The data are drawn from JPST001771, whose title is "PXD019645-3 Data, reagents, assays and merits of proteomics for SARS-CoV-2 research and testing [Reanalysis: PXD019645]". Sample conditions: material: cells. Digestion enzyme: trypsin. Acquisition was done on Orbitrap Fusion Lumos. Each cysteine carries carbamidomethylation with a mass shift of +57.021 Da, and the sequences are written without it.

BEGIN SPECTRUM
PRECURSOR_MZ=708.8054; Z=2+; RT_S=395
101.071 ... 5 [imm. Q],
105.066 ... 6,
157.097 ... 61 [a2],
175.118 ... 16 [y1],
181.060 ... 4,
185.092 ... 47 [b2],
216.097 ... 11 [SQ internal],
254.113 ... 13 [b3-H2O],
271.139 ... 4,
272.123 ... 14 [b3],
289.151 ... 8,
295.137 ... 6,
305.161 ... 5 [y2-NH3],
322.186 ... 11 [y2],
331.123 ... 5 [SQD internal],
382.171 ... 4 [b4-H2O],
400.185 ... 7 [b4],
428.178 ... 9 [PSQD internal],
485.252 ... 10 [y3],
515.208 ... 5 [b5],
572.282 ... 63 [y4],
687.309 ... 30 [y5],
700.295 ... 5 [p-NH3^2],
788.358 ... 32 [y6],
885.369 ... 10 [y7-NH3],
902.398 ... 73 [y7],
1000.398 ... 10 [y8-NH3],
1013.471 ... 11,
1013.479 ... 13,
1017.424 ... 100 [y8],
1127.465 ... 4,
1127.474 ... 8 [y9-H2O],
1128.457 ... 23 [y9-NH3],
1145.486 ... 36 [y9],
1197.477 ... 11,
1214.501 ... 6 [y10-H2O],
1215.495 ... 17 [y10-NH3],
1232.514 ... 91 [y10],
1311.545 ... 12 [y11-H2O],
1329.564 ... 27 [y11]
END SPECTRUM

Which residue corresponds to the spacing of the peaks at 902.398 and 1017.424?
For a gap of 115.026, the match is aspartate (D), with residue mass 115.027.

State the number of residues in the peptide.
12 residues long.

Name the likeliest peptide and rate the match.
SPSQDNTDSYFR - very high, 99%

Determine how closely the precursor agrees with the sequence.
The calculated m/z equals 708.8049; accordingly, the error equals +0.6 ppm.

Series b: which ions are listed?
b2, b3, b4 and b5.

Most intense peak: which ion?
That's y8 at m/z 1017.424, in other words the last 8 residues (DNTDSYFR), charge 1+.

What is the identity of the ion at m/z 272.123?
Peak at m/z 272.123, assigned b3: the first 3 residues (SPS), charge 1+.